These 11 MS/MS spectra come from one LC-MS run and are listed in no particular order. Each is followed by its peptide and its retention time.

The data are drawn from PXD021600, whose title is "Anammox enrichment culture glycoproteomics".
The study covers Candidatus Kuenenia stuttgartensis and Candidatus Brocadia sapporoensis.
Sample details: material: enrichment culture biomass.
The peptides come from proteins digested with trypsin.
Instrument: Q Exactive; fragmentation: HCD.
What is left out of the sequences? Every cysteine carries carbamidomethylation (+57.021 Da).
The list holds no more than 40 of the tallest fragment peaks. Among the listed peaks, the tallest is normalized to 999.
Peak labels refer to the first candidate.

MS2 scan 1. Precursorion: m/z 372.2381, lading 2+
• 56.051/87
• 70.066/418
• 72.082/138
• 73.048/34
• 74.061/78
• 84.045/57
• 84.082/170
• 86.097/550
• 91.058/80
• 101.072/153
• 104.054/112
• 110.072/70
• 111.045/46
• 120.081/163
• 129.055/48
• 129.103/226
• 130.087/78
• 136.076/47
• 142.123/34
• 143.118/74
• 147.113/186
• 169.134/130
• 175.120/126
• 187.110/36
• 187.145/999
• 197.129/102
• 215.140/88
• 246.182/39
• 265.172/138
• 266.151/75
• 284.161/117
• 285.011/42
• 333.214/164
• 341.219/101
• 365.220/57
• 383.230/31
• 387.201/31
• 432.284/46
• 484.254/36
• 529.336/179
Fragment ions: 147.113 = y1+, 246.182 = y2+, 333.214 = y3+, 432.284 = y4+, 529.336 = y5+, 265.172 = y5++, 215.140 = b2+, 129.103 = y1-H2O+, 130.087 = y1-NH3+, 197.129 = b2-H2O+, 74.061 = a1+, 187.145 = a2+, 187.110 = int. VS, 266.151 = int. PVS-H2O, 284.161 = int. PVS, 383.230 = int. PVSV, 70.066 = imm(P), 72.082 = imm(V), 84.082 = imm(K-NH3), 86.097 = imm(L/I)
Peptide: TLPVSVK (prob. 99%)
RT (min): 23.9

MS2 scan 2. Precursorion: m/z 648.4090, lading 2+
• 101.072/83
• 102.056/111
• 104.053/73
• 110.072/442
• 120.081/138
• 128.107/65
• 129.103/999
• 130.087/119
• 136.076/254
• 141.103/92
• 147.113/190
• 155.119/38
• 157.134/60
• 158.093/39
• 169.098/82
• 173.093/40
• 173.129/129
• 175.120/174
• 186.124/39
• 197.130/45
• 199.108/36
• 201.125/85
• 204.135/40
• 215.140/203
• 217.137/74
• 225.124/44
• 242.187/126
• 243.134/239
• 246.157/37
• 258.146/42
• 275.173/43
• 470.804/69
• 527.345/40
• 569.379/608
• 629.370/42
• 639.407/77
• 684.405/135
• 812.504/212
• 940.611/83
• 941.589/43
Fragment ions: 175.120 = y1+, 246.157 = y2+, 569.379 = y5+, 684.405 = y6+, 812.504 = y7+, 940.611 = y8+, 470.804 = y8++, 527.345 = y9++, 243.134 = b2+, 158.093 = y1-NH3+, 225.124 = b2-H2O+, 102.056 = a1+, 215.140 = a2+, 639.407 = p-H2O++
Peptide: ELLKKDPLLAR (prob. 99%)
RT (min): 36.3

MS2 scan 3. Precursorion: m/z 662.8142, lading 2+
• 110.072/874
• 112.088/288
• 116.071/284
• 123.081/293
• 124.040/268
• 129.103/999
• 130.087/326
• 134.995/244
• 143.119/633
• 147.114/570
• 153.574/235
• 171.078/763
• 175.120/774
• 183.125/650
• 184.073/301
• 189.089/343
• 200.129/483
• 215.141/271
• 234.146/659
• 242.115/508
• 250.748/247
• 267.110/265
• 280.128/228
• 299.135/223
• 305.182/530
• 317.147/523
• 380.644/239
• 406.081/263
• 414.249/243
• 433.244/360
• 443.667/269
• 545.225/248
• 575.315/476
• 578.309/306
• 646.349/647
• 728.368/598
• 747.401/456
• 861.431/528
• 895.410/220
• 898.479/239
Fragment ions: 147.114 = y1+, 234.146 = y2+, 305.182 = y3+, 575.315 = y6+, 646.349 = y7+, 747.401 = y8+, 861.431 = y9+, 189.089 = b2+, 317.147 = b4+, 129.103 = y1-H2O+, 130.087 = y1-NH3+, 171.078 = b2-H2O+, 242.115 = b3-H2O+, 299.135 = b4-H2O+
Peptide: STAGM(+15.99)NTAGNVASK (prob. 99%)
RT (min): 19.2

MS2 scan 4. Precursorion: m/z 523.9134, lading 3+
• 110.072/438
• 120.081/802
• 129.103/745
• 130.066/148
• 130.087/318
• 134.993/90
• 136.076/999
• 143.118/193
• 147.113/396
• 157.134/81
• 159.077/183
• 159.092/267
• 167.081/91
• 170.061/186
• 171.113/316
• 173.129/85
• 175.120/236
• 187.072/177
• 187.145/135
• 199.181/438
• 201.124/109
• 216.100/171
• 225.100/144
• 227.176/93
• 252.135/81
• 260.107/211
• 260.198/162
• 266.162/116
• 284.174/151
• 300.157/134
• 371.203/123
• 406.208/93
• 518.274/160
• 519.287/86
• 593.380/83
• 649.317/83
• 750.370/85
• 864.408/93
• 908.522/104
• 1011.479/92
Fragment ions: 147.113 = y1+, 284.174 = y2+, 371.203 = y3+, 518.274 = y4+, 649.317 = y5+, 750.370 = y6+, 864.408 = y7+, 1011.479 = y8+, 171.113 = b2+, 300.157 = b3+, 129.103 = y1-H2O+, 130.087 = y1-NH3+, 266.162 = y2-H2O+, 143.118 = a2+, 110.072 = imm(H), 120.081 = imm(F)
Peptide: LGEMQFNTMFSHK (prob. 99%)
RT (min): 68.0

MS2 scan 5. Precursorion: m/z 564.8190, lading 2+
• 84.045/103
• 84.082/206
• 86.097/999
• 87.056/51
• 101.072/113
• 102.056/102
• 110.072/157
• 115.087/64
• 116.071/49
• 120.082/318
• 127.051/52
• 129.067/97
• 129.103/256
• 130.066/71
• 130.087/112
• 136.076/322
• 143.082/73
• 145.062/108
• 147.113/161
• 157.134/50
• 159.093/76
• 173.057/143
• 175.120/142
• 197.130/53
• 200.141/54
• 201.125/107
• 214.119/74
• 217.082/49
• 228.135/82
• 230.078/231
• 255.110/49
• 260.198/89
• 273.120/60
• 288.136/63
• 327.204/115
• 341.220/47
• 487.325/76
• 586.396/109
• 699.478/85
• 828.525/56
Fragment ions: 147.113 = y1+, 260.198 = y2+, 487.325 = y4+, 586.396 = y5+, 699.478 = y6+, 828.525 = y7+, 173.057 = b2+, 230.078 = b3+, 129.103 = y1-H2O+, 130.087 = y1-NH3+, 145.062 = a2+, 101.072 = int. GA-CO, 129.067 = int. GA, 200.141 = int. NL-CO, 214.119 = int. VN, 228.135 = int. NL, 327.204 = int. IVN, 341.220 = int. NLL, 84.045 = imm(E-H2O), 84.082 = imm(K-NH3), 86.097 = imm(L/I), 87.056 = imm(N), 102.056 = imm(E)
Peptide: DGGAEIVNLLK (prob. 99%)
RT (min): 87.4

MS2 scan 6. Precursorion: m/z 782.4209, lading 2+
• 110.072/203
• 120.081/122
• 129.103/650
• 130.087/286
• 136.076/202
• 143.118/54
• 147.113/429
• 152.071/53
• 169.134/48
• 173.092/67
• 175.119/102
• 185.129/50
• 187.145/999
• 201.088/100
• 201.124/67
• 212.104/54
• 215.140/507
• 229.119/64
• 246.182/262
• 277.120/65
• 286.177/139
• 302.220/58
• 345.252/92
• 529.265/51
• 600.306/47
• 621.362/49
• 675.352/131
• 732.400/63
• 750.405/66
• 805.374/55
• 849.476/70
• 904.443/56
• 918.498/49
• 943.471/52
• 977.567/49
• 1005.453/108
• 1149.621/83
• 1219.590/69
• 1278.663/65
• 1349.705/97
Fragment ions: 147.113 = y1+, 246.182 = y2+, 345.252 = y3+, 621.362 = y5+, 750.405 = y6+, 849.476 = y7+, 977.567 = y8+, 1149.621 = y10+, 1278.663 = y11+, 1349.705 = y12+, 675.352 = y12++, 215.140 = b2+, 286.177 = b3+, 943.471 = b9+, 1219.590 = b11+, 129.103 = y1-H2O+, 130.087 = y1-NH3+, 732.400 = y6-H2O+, 187.145 = a2+, 173.092 = int. AE-CO, 185.129 = int. LA, 201.088 = int. AE, 201.124 = int. VE-CO, 229.119 = int. VE, 277.120 = int. EF, 120.081 = imm(F)
Peptide: TLAEGDKVEFEVVK (prob. 99%)
RT (min): 52.5

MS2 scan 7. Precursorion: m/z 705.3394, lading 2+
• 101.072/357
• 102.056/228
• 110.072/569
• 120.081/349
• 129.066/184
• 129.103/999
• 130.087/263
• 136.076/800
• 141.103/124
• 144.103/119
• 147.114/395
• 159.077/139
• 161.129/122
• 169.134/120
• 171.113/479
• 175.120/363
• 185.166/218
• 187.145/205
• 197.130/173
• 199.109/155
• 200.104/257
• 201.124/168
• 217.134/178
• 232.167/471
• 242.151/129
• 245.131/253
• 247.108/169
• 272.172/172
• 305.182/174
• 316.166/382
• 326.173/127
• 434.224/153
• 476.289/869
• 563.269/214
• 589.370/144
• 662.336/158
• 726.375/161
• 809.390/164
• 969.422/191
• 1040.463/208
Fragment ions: 147.114 = y1+, 305.182 = y3+, 434.224 = y4+, 563.269 = y5+, 662.336 = y6+, 969.422 = y8+, 1040.463 = y9+, 171.113 = b2+, 242.151 = b3+, 129.103 = y1-H2O+, 130.087 = y1-NH3+, 101.072 = imm(Q), 102.056 = imm(E), 120.081 = imm(F)
Peptide: LGAQACFVEEGTK (prob. 90%)
RT (min): 44.7

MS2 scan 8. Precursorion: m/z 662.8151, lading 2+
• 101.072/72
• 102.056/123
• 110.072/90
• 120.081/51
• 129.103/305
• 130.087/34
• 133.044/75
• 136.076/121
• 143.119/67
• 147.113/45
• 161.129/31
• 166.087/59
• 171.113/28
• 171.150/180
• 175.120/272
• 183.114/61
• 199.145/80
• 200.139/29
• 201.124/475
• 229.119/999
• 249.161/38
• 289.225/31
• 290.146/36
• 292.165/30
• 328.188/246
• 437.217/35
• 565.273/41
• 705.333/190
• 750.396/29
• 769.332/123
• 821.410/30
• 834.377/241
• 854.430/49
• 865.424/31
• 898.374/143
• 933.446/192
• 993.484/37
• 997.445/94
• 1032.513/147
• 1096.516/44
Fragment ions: 175.120 = y1+, 290.146 = y2+, 437.217 = y3+, 565.273 = y4+, 769.332 = y6+, 898.374 = y7+, 997.445 = y8+, 1096.516 = y9+, 229.119 = b2+, 328.188 = b3+, 705.333 = y6-CH4SO+, 834.377 = y7-CH4SO+, 933.446 = y8-CH4SO+, 1032.513 = y9-CH4SO+, 201.124 = a2+, 171.150 = int. VV-CO, 199.145 = int. VV, 101.072 = imm(Q), 102.056 = imm(E), 120.081 = imm(F)
Peptide: VEVVEGM(+15.99)QFDR (prob. 99%)
RT (min): 43.5

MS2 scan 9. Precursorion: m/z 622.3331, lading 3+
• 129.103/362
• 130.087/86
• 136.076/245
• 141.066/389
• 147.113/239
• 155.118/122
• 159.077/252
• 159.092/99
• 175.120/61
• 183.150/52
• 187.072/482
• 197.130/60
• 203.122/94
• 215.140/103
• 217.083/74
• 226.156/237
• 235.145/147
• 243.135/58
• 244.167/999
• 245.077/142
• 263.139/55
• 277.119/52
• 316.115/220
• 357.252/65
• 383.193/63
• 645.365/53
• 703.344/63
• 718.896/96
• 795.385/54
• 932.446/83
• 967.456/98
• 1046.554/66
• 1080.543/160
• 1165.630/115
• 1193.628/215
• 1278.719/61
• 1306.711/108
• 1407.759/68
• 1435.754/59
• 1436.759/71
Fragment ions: 147.113 = y1+, 244.167 = y2+, 357.252 = y3+, 645.365 = y10++, 718.896 = y11++, 187.072 = b2+, 316.115 = b3+, 129.103 = y1-H2O+, 130.087 = y1-NH3+, 226.156 = y2-H2O+, 159.077 = a2+, 215.140 = int. EL-CO, 217.083 = int. DE-CO, 243.135 = int. EL, 245.077 = int. DE, 277.119 = int. FE, 136.076 = imm(Y)
Peptide: ADELFEYLREEILPK (prob. 99%)
RT (min): 102.9

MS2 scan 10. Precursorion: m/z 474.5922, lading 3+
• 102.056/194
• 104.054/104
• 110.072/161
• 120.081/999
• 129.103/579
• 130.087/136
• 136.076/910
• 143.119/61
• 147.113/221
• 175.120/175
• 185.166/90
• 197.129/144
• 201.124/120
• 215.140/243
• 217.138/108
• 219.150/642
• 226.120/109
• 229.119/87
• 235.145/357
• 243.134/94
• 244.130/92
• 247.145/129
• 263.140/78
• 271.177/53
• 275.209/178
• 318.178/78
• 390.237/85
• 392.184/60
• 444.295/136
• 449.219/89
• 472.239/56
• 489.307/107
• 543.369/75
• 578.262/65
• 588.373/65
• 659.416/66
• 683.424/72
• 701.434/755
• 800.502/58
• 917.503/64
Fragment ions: 147.113 = y1+, 275.209 = y2+, 390.237 = y3+, 489.307 = y4+, 588.373 = y5+, 659.416 = y6+, 917.503 = y8+, 263.140 = b2+, 392.184 = b3+, 129.103 = y1-H2O+, 130.087 = y1-NH3+, 235.145 = a2+, 102.056 = imm(E), 136.076 = imm(Y)
Peptide: YVEIEEAVVDKK (prob. 99%)
Likely co-fragmented peptide: KIDDVSALEMGNK/3 at m/z 473.91, with 318.178 = y3+, 449.219 = y4+, 472.239 = b4+, 578.262 = y5+
RT (min): 44.7

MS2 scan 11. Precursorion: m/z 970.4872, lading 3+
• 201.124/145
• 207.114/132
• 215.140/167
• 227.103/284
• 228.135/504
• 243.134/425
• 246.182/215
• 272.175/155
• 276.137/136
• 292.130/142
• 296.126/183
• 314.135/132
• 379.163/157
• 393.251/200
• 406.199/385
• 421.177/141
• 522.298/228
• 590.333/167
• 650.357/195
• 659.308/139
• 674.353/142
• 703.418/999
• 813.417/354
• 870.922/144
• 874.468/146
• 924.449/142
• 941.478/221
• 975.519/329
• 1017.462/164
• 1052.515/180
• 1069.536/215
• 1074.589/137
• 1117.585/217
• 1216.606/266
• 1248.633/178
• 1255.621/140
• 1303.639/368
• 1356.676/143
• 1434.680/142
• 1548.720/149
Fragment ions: 246.182 = y2+, 393.251 = y3+, 522.298 = y4+, 650.357 = y5+, 813.417 = y6+, 941.478 = y7+, 1069.536 = y8+, 1216.606 = y9+, 1303.639 = y10+, 1434.680 = y11+, 1548.720 = y12+, 590.333 = b5+, 703.418 = b6+, 1117.585 = b10+, 1248.633 = b11+, 924.449 = y7-NH3+, 1052.515 = y8-NH3+, 227.103 = int. PE, 228.135 = int. QV, 276.137 = int. FQ, 292.130 = int. QY, 296.126 = int. PES-H2O, 314.135 = int. PES, 421.177 = int. YQE, 659.308 = int. PESTML
Peptide: KQVSFIPESTMLNMSFQQYQEFVK (prob. 99%)
RT (min): 102.3